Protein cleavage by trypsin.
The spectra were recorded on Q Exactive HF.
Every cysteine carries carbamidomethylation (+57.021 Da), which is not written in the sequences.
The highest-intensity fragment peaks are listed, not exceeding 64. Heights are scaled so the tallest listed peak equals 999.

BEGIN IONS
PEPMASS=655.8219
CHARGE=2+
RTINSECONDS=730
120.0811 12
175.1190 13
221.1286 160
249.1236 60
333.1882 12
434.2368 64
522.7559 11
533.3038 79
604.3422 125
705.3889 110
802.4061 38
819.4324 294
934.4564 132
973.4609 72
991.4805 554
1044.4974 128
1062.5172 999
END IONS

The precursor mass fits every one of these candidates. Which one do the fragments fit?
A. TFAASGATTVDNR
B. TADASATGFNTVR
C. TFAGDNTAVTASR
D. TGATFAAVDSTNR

Option C.

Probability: 99%
Assignments: y11 1062.5172, y10 991.4805, y8 819.4324, a2 221.1286, y9 934.4564, y11-H2O 1044.4974, y6 604.3422, y7 705.3889, y5 533.3038, y10-H2O 973.4609, y4 434.2368, b2 249.1236, y8-NH3 802.4061, y1 175.1190, y3 333.1882, imm F 120.0811, y11-H2O++ 522.7559